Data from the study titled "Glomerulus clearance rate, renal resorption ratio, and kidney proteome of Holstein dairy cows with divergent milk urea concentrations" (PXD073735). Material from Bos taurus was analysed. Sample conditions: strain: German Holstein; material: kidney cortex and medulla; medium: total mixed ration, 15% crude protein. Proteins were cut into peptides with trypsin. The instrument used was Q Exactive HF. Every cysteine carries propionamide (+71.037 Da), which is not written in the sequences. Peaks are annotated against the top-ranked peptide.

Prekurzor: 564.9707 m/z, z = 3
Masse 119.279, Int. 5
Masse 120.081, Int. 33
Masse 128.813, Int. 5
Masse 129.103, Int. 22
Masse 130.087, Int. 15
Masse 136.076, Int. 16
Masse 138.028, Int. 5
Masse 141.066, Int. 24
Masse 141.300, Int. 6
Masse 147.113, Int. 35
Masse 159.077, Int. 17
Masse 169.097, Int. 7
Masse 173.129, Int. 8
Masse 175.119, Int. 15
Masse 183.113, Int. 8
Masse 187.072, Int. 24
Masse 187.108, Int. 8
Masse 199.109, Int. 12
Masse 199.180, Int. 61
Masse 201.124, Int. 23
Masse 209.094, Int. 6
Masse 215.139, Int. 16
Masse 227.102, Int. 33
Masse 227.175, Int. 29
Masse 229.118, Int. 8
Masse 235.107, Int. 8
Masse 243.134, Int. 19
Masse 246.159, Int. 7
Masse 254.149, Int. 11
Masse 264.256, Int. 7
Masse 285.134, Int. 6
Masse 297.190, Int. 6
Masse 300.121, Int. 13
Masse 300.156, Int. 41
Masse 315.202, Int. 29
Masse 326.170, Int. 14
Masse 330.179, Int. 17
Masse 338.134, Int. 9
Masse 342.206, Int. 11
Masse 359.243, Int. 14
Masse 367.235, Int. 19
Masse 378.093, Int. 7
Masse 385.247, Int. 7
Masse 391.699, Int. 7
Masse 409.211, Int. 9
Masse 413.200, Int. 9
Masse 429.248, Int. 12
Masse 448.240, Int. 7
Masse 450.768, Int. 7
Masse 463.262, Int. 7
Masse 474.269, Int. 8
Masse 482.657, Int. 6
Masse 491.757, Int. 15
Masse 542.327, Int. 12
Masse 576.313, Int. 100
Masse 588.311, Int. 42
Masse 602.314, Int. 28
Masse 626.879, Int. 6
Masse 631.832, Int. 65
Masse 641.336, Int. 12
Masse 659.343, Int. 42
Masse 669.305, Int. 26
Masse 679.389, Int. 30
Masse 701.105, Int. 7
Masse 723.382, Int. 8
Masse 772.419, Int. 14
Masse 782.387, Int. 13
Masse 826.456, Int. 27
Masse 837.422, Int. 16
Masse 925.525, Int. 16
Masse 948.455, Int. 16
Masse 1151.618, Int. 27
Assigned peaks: y1 +K at 147.113; y3 +PA at 315.202; y4 +N at 429.248; y5 +L at 542.327; y6 +H at 679.389; y7 +F at 826.456; y8 +V at 925.525; y8(2+) at 463.262; y10 +PE at 1151.618; y10(2+) at 576.313; b2 +AD at 187.072; b3 +L at 300.156; y1-H2O at 129.103; y1-NH3 at 130.087; y2-NH3 at 201.124; y3-H2O at 297.190; y11-H2O(2+) at 631.832; a2 at 159.077; int. PA at 169.097; int. EP-CO at 199.109; int. EP-H2O at 209.094; int. LE-CO at 215.139; int. EP at 227.102; int. DL at 229.118; int. LE at 243.134; int. FH at 285.134; int. PEV at 326.170; int. PEVFHL at 723.382; imm(F) at 120.081
Match: ADLLEPEVFHLNPAK
Assignment confidence: 99%
Other contenders: -
Mods: none
Calculated mass: 1691.8883 Da
Precursor error: +1.2 ppm
Explained intensity: 52%
Protein match: Carnitine O-palmitoyltransferase 2, mitochondrial (CPT2, Q2KJB7)
Residues: 168-182
Taxon: Bos taurus
Order not shown by the fragments: A1-D2, L4-E5, P6-E7, P13-A14
Further peaks fit a co-eluting peptide: LLDTVDDM[Oxidation]LANDIAR (3+), giving y1 at 175.119; b2 at 227.175; y3 at 359.243; y4 at 474.269; y5 at 588.311; y6 at 659.343